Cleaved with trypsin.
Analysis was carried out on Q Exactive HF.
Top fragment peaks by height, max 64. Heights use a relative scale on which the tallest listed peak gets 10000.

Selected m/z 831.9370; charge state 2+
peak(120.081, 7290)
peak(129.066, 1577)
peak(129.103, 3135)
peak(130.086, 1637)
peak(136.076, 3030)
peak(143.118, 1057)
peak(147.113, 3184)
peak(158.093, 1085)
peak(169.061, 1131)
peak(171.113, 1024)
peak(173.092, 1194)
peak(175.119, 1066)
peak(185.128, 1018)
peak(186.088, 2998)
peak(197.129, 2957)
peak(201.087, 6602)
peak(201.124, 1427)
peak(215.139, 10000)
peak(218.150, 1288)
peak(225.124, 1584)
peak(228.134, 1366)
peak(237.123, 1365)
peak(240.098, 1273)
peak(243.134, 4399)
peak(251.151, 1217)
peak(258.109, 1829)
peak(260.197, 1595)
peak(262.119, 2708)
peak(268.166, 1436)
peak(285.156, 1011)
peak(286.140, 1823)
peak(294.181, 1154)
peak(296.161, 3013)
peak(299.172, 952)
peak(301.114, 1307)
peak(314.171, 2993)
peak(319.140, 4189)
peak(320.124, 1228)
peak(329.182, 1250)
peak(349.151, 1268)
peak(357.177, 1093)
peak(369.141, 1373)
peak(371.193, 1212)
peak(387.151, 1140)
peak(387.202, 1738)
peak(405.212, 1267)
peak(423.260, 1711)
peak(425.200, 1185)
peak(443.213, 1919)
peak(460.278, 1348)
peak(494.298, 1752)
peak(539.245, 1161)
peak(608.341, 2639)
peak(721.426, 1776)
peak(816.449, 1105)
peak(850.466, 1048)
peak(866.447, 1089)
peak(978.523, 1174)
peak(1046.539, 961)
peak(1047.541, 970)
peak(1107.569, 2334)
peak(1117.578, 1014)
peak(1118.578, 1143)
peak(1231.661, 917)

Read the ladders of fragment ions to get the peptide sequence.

Precursor m/z 831.9370 at 2+ works out to 1661.859 Da neutral mass.

y series (read from the C-terminus; start 19.018, water plus a proton):
y1 147.113: +128.095 = K
y2 260.197: +113.084 = L/I
y3 423.260: +163.063 = Y
y4 494.298: +71.038 = A
y5 608.341: +114.043 = N
y6 721.426: +113.085 = L/I
y7 850.466: +129.040 = E
y8 978.523: +128.057 = Q
y9 1107.569: +129.046 = E
MH+ exceeds the last y ion by 555.30, corresponding to a gap (residues unknown)

b series, read from the N-terminus, starting from a proton (1.007):
b2 243.134: +242.127 = perhaps E + L/I, or K + N (order unknown)
b3 314.171: +71.037 = A
b4 443.213: +129.042 = E

The complement of y 1107.569 lies 113.09 from b 443.213: L/I

So far the sequence reads <gap 242.127>AELEQELNAYLK, with masses in place of the unread parts. L stands for leucine or isoleucine, which have the same mass.

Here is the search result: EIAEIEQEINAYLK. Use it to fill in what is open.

242.127: EI, 242.127 by calculation
Peptide mass: 1661.851 Da (calculated).

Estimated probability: 99%
Fragment assignments: 129.103 is y1-H2O, 130.086 is y1-NH3, 136.076 is Imm-Y, 147.113 is y1, 215.139 is a2, 225.124 is b2-H2O, 243.134 is b2, 260.197 is y2, 296.161 is b3-H2O, 299.172 is int INA, 314.171 is b3, 349.151 is int NAY, 357.177 is int EIN, 369.141 is int EQE-H2O, 371.193 is int IEQ, 387.151 is int EQE, 423.260 is y3, 425.200 is b4-H2O, 443.213 is b4, 494.298 is y4, 608.341 is y5, 721.426 is y6, 850.466 is y7, 978.523 is y8, 1107.569 is y9
Further peaks fit a co-eluting peptide: FNGILATEGAEVLEAK [z=2] - 218.150 is y2, 262.119 is b2, 319.140 is b3, 460.278 is y4, 816.449 is y8, 1046.539 is y10, 1117.578 is y11